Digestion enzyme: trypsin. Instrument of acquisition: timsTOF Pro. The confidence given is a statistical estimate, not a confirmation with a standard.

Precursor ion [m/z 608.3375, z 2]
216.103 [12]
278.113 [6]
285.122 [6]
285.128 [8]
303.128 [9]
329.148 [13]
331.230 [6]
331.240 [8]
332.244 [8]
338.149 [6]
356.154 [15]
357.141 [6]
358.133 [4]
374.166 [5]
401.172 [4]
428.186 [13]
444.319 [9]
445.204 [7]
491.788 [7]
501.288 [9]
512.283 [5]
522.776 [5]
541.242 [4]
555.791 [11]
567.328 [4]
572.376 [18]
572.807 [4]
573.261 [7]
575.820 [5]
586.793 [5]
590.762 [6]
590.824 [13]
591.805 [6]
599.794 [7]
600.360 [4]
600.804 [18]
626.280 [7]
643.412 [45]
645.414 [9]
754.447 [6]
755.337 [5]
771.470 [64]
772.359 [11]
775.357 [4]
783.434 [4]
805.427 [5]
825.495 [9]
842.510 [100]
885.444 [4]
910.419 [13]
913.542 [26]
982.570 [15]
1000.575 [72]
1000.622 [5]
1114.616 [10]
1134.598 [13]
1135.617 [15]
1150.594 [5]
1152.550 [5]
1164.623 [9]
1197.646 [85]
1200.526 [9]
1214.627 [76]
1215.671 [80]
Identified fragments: [(331.230, "y(3)"), (444.319, "y(4)"), (572.376, "y(5)"), (643.412, "y(6)"), (771.470, "y(7)"), (842.510, "y(8)"), (913.542, "y(9)"), (1000.575, "y(10)"), (1114.616, "y(11)"), (303.128, "b(3)"), (374.166, "b(4)"), (445.204, "b(5)"), (573.261, "b(6)"), (772.359, "b(8)"), (885.444, "b(9)"), (754.447, "y(7)-NH3"), (982.570, "y(10)-H2O"), (491.788, "y(10)-H2O^2"), (285.122, "b(3)-H2O"), (356.154, "b(4)-H2O"), (357.141, "b(4)-NH3"), (626.280, "b(7)-H2O"), (755.337, "b(8)-NH3"), (1215.671, "parent")]
Putative IDs:
#1 TNSAAQAQILAK (confidence 0.99)
PTMs: none
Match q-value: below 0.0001
Observed mass: 1214.660 Da